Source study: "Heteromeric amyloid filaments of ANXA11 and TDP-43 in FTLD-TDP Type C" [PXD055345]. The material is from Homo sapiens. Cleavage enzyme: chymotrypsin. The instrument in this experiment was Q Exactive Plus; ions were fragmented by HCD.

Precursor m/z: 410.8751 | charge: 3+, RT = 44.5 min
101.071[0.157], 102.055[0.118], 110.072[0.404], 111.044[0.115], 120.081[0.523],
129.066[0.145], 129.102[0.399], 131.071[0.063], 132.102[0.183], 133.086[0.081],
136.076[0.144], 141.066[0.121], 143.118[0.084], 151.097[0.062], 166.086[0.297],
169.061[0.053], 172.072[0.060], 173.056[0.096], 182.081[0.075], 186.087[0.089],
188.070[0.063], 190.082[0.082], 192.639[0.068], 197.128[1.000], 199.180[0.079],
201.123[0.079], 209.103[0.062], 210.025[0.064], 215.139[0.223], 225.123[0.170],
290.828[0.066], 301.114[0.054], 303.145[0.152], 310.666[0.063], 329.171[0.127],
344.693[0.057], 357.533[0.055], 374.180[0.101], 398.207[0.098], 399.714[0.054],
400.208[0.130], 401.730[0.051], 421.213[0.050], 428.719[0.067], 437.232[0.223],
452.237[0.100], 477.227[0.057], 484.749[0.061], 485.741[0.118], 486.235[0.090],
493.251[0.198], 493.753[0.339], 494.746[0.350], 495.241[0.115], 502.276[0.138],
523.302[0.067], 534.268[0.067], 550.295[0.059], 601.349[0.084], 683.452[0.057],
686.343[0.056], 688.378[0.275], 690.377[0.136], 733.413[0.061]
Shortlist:
#1 ELDGQSVKAHF (99%)
Chemical formula: C54H83N15O18 | Intensity explained: 45% | Protein match: E3 ubiquitin-protein ligase CHIP (STUB1, Q9UNE7)
Assigned peaks:
101.071[0.157] <imm(Q)>, 102.055[0.118] <a(1)>, 110.072[0.404] <imm(H)>, 111.044[0.115] <?>, 120.081[0.523] <imm(F)>,
129.066[0.145] <?>, 129.102[0.399] <?>, 131.071[0.063] <?>, 132.102[0.183] <?>, 133.086[0.081] <?>,
136.076[0.144] <?>, 141.066[0.121] <?>, 143.118[0.084] <?>, 151.097[0.062] <?>, 166.086[0.297] <y(1)>,
169.061[0.053] <?>, 172.072[0.060] <?>, 173.056[0.096] <internal-DG>, 182.081[0.075] <?>, 186.087[0.089] <internal-GQ>,
188.070[0.063] <?>, 190.082[0.082] <?>, 192.639[0.068] <?>, 197.128[1.000] <?>, 199.180[0.079] <?>,
201.123[0.079] <?>, 209.103[0.062] <internal-AH>, 210.025[0.064] <?>, 215.139[0.223] <a(2)>, 225.123[0.170] <b(2)-18>,
290.828[0.066] <?>, 301.114[0.054] <internal-DGQ>, 303.145[0.152] <y(2)>, 310.666[0.063] <?>, 329.171[0.127] <?>,
344.693[0.057] <y(6)^2>, 357.533[0.055] <?>, 374.180[0.101] <y(3)>, 398.207[0.098] <?>, 399.714[0.054] <y(7)-18^2>,
400.208[0.130] <y(7)-17^2>, 401.730[0.051] <?>, 421.213[0.050] <?>, 428.719[0.067] <y(8)-17^2>, 437.232[0.223] <y(8)^2>,
452.237[0.100] <?>, 477.227[0.057] <?>, 484.749[0.061] <?>, 485.741[0.118] <y(9)-18^2>, 486.235[0.090] <y(9)-17^2>,
493.251[0.198] <?>, 493.753[0.339] <?>, 494.746[0.350] <y(9)^2>, 495.241[0.115] <?>, 502.276[0.138] <y(4)>,
523.302[0.067] <?>, 534.268[0.067] <?>, 550.295[0.059] <?>, 601.349[0.084] <y(5)>, 683.452[0.057] <?>,
686.343[0.056] <?>, 688.378[0.275] <y(6)>, 690.377[0.136] <?>, 733.413[0.061] <?>